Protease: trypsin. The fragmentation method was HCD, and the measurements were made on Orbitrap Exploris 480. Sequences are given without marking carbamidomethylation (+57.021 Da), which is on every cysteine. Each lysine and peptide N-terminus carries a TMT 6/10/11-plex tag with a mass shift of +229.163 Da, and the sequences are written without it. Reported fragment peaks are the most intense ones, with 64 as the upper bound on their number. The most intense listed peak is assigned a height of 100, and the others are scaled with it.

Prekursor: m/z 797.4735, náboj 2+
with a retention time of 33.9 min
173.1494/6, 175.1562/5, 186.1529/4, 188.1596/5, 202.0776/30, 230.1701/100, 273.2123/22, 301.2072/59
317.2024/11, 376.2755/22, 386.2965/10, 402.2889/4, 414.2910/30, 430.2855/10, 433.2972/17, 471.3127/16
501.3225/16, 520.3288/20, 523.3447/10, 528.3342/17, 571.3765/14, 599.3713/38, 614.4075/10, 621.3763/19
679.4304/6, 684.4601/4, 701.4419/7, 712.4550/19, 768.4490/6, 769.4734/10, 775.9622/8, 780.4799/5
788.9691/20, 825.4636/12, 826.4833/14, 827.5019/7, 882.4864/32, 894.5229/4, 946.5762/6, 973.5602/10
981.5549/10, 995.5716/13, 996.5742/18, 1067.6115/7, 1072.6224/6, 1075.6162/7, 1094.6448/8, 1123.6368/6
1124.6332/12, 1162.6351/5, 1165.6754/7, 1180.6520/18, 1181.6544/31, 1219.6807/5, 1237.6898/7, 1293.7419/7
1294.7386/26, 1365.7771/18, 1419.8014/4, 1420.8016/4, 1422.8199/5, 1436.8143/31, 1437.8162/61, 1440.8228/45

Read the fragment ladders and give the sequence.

Neutral precursor mass: 1592.932 Da, from m/z 797.4735 at charge 2+.

Starting from water plus a proton (19.018), the y series reads from the C-terminus:
y1 376.2755: +357.2577 = K(+229.16)
y2 433.2972: +57.0217 = G
y3 520.3288: +87.0316 = S
y4 621.3763: +101.0475 = T
y5 768.4490: +147.0727 = F
y6 825.4636: +57.0146 = G
y7 882.4864: +57.0228 = G
y8 995.5716: +113.0852 = L/I
y? 1123.6368: +128.0652 = tentatively Q, or A + G, order unknown
y? 1180.6520: +57.0152 = G
y? 1293.7419: +113.0899 = L/I
Last y ion to MH+: 300.20 = A with the terminal +229.16

b series | from N-terminus | start H+ (1.007):
b1 301.2072: +300.1999 = A with the terminal +229.16
b2 414.2910: +113.0838 = L/I
b3 471.3127: +57.0217 = G
b4 528.3342: +57.0215 = G
b5 599.3713: +71.0371 = A
b6 712.4550: +113.0837 = L/I
b7 769.4734: +57.0184 = G
b9 973.5602: +204.0868 = tentatively F + G, order unknown

Match: ALGGALGGFTSGK, calculated mass 1592.929 Da. The mass differences alone cannot distinguish L from I.

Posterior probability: 99%
Interpreted peaks:
whole tag	230.1701
b1	301.2072
b5	599.3713
y7	882.4864
b2	414.2910
a1	273.2123
y1	376.2755
y3	520.3288
b6	712.4550
y4	621.3763
y11	1180.6520
b4	528.3342
y2	433.2972
b3	471.3127
a5	571.3765
y8	995.5716
y6	825.4636
a2	386.2965
b9	973.5602
b7	769.4734
y12	1293.7419
y10	1123.6368
y5	768.4490
y11-H2O	1162.6351
a6	684.4601